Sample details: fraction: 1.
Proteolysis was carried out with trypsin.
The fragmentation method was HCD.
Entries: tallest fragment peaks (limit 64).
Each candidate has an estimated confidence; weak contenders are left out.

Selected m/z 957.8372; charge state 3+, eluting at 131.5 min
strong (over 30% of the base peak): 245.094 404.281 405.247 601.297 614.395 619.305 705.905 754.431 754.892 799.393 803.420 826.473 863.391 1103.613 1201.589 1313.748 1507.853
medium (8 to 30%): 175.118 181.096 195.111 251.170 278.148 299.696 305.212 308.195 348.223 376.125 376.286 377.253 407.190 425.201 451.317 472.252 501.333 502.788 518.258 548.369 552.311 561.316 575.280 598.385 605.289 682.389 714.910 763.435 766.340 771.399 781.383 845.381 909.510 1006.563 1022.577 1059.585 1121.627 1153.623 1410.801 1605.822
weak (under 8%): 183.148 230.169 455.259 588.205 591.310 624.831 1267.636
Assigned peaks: [(175.118, "y1"), (614.395, "y5"), (826.473, "y7"), (1201.589, "y10"), (601.297, "y10++"), (754.892, "y13++"), (1605.822, "y14"), (803.420, "y14++"), (404.281, "b1"), (501.333, "b2"), (598.385, "b3"), (1022.577, "b7"), (909.510, "y8-H3PO4"), (455.259, "y8-H3PO4++"), (1006.563, "y9-H3PO4"), (1103.613, "y10-H3PO4"), (552.311, "y10-H3PO4++"), (1313.748, "y12-H3PO4"), (1410.801, "y13-H3PO4"), (705.905, "y13-H3PO4++"), (1507.853, "y14-H3PO4"), (754.431, "y14-H3PO4++"), (376.286, "a1"), (195.111, "int. PP"), (245.094, "int. PM(+15.99)"), (308.195, "int. PPL"), (376.125, "int. PPT(+79.97)"), (405.247, "int. PPPL"), (425.201, "int. PPET"), (518.258, "int. PPPPE"), (588.205, "int. PPT(+79.97)PD"), (619.305, "int. PPPPET"), (305.212, "intact tag")]
Candidate: (+304.21)-VPPPPETPM(+15.99)PPPLPPT(+79.97)PDQVIVR [99%]
Modifications: a TMTpro tag on the N-terminus, oxidation on M9 and phosphorylation on T16 | Formula: C123[13C]7H209N28[15N]2O38PS | Calculated monoisotopic mass: 2870.4978 Da | Mass error: -2.8 ppm | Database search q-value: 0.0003 | Neutral mass: 2870.490 Da | Residues the ladder does not order: P4-T7, P8-M9, P11-L13, P14-T16, P17-D18, Q19-V22